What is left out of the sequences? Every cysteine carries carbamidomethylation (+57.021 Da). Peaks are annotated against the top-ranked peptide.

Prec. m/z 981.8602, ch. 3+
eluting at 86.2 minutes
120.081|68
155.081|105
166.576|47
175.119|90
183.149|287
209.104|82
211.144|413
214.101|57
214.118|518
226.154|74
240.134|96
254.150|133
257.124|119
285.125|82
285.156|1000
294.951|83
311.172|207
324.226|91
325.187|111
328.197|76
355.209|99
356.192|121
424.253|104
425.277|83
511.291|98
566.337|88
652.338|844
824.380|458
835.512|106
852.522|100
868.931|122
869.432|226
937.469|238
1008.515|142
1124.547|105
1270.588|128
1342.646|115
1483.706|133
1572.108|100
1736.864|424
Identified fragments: y3 at 355.209 | y6 at 652.338 | y8 at 824.380 | y9 at 937.469 | y10 at 1008.515 | y12 at 1270.588 | y15 at 1483.706 | y18 at 1736.864 | y18^2 at 868.931 | b2 at 214.118 | b3 at 285.156 | b4 at 356.192 | b6 at 566.337 | y24-NH3^2 at 1124.547 | a4 at 328.197 | int PG at 155.081 | int PL-CO at 183.149 | int AH at 209.104 | int PL at 211.144 | int AAP at 240.134 | int PGV at 254.150 | int NAA at 257.124 | int PLI at 324.226 | int GLPG at 325.187 | int PLIT at 425.277 | imm. F at 120.081 | y18^2 13C at 869.432
Peptide: VNAAPLITGTVGLPGVAAAFDALGDPEAHAK, good
Mods: none
Theoretical neutral mass: 2942.5502 Da
Error: +2.9 ppm
Backbone bonds with an ion: 12 of 30
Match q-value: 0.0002
Precursor neutral mass: 2942.559 Da
Order not fixed by the main ion series: V1-N2, P5-L6, I7-L13, P14-V16, F20-D21, G24-D25, P26-A28, H29-K31

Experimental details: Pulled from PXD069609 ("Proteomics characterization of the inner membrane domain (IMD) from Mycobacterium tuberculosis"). The sample originates from Mycobacterium tuberculosis TBR27. Membrane fractions pelleted, SDS-PAGE short run, in-gel trypsin digestion; nanoLC on C18 column, 150 min gradient, Q Exactive DDA, HCD. The sample: material: inner membrane domain fraction; medium: Middlebrook 7H9 with OADC. The protease used was trypsin. These spectra were measured on Q Exactive.